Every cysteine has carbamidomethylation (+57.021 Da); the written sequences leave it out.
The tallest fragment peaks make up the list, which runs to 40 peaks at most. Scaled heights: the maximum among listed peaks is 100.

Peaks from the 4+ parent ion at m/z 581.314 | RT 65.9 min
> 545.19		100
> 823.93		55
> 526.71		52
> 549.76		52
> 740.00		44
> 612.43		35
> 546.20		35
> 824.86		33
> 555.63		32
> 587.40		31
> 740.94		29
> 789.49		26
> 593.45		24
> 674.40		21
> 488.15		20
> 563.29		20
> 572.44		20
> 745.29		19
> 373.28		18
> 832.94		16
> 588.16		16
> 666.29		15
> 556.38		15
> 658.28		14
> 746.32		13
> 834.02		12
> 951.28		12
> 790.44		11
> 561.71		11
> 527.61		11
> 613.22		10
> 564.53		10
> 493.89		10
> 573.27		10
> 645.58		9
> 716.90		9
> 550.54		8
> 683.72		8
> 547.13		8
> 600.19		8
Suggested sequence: HIPVINDKEMIGMVSIGDVVR
Posterior probability: 0.99
Mods: none; Chemical formula: C101H172N28O30S2; Cleavages seen: 7 of 20
Fragment assignments: 545.19 is y5; 823.93 is b15-H2O²⁺; 526.71 is b14³⁺; 740.00 is b13²⁺; 612.43 is b17³⁺; 546.20 is y5 iso1; 555.63 is b15³⁺; 789.49 is b14²⁺; 674.40 is b12²⁺ or b6; 488.15 is y4; 745.29 is y7; 373.28 is y3 or y7²⁺; 832.94 is b15²⁺; 658.28 is y6; 716.90 is b20³⁺; 683.72 is b19³⁺

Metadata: Digestion: trypsin. Peptides were fragmented with CID. The fragment scans are low resolution (about ±0.5 m/z).